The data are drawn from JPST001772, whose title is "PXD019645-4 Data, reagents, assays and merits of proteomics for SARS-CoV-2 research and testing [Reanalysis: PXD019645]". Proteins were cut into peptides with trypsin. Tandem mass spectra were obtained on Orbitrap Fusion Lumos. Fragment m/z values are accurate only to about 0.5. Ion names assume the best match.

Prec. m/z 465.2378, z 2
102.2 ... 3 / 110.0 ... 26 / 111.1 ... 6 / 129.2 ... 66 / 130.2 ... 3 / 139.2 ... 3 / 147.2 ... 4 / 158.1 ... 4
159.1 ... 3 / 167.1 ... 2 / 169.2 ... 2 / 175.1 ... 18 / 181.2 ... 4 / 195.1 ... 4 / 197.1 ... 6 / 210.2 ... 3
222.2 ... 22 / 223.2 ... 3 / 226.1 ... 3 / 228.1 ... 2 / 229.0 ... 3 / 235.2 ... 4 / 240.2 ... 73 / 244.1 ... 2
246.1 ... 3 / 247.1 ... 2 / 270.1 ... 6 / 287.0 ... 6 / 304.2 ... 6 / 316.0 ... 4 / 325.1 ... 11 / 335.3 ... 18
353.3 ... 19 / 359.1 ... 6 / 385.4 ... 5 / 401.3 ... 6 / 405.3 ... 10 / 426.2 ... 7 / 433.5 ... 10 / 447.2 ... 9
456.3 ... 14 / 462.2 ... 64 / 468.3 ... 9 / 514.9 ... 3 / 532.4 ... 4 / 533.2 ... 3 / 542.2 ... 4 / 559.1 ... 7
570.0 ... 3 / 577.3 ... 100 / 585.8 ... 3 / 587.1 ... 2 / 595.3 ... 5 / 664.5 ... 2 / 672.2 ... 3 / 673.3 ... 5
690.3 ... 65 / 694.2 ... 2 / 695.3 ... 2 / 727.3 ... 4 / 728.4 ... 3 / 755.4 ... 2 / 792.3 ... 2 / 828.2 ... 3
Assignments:
175.1	y1
304.2	y2
405.3	y3
462.2	y4
577.3	y5
690.3	y6
240.2	b2
353.3	b3
468.3	b4
755.4	b7
158.1	y1-NH3
673.3	y6-NH3
222.2	b2-H2O
335.3	b3-H2O
325.1	a3
456.3	prec-H2O^2
Peptide call: [-17.0265]-QKIDGTER
Certainty: 99%
Not ruled out: nothing close
Modifications: cyclisation to pyroglutamate on the N-terminus | Chemical formula: C38H64N12O15 | Calculated monoisotopic mass: 928.4614 Da | Intensity explained: 62% | Bonds covered: 6 of 7 | Measured neutral mass: 928.461 Da | Residues the ladder does not order: Q1-K2